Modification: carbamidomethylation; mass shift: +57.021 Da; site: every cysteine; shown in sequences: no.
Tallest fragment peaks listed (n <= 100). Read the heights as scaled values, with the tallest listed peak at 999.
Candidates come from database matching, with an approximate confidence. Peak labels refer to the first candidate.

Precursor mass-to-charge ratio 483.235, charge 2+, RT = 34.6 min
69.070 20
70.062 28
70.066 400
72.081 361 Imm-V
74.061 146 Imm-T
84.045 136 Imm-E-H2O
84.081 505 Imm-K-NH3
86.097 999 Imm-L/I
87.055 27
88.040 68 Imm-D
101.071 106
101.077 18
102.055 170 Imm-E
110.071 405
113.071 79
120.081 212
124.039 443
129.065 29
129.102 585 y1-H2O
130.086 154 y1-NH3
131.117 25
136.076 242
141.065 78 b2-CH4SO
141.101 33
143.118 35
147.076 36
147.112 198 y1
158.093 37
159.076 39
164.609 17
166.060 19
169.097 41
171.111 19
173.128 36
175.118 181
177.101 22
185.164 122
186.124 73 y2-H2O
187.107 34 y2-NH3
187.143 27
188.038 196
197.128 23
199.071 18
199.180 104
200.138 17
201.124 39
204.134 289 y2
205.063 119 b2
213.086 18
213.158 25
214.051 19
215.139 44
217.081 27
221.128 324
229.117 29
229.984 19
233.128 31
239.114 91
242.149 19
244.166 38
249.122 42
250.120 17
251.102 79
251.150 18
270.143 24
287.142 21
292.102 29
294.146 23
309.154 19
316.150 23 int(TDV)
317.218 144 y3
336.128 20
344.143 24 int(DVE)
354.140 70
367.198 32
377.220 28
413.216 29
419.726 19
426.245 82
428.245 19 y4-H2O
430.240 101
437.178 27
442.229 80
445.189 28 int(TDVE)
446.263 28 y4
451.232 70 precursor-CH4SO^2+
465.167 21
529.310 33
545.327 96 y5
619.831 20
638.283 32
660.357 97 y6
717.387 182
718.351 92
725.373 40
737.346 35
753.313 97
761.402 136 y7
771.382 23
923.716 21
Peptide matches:
  GM[Oxidation]TDVELGK, 0.99
Chemical formula: C39H68N10O16S; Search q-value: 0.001; Measured neutral mass: 964.455 Da

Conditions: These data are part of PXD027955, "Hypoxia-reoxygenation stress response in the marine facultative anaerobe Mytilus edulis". Organism(s): Mytilus edulis. The sample: material: digestive gland mitochondria; extract: phosphoprotein enrichment; treatment: normoxic control. Digested with trypsin. Data acquired on Q Exactive.